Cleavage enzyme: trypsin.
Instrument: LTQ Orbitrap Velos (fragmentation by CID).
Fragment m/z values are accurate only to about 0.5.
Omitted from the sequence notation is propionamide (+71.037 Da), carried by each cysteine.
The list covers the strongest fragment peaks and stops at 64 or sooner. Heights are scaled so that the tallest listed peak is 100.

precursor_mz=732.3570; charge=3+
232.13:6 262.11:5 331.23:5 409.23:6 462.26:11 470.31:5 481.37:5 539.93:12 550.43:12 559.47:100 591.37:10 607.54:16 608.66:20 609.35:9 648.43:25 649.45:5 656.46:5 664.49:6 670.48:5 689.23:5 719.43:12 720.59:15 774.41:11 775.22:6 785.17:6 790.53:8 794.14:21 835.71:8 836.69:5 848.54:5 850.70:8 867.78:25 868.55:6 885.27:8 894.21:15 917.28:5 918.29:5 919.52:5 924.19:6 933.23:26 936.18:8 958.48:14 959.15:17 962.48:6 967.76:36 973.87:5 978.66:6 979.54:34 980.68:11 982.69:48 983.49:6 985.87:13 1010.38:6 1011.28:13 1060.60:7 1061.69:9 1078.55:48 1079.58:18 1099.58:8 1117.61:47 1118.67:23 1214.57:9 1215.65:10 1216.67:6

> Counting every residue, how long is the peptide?
Its length is 20 residues.

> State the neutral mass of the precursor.
By the relation M = (m/z − 1.00728) × 3, M is 2194.049 Da.

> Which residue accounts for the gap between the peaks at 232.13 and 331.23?
The gap comes to 99.10. The residue that fits is valine (V), residue mass 99.07.

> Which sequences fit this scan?
1. NFFSLDPSAVPTEAAWMVGR: high, 99%

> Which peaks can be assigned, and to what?
232.13 [y2], 331.23 [y3], 462.26 [y4], 648.43 [y5], 719.43 [y6], 790.53 [y7], 1117.61 [y10], 559.47 [y10 2+], 794.14 [y15 2+], 850.70 [y16 2+], 894.21 [y17 2+], 967.76 [y18 2+], 262.11 [b2], 409.23 [b3], 609.35 [b5], 979.54 [b9], 1078.55 [b10], 539.93 [b10 2+], 774.41 [b15 2+], 867.78 [b16 2+], 933.23 [b17 2+], 982.69 [b18 2+], 1011.28 [b19 2+], 1099.58 [y10-H2O], 550.43 [y10-H2O 2+], 958.48 [y18-H2O 2+], 591.37 [b5-H2O], 962.48 [b9-NH3], 1060.60 [b10-H2O], 649.45 [y5 M+1], 980.68 [b9 M+1], 1079.58 [b10 M+1], 1118.67 [y10 M+1]

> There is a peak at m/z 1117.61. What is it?
m/z 1117.61 is y10: the last 10 residues (PTEAAWMVGR), charge 1+.

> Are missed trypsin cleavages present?
It has none.

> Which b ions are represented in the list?
b2, b3, b5, b9, b10, b15, b16, b17, b18 and b19.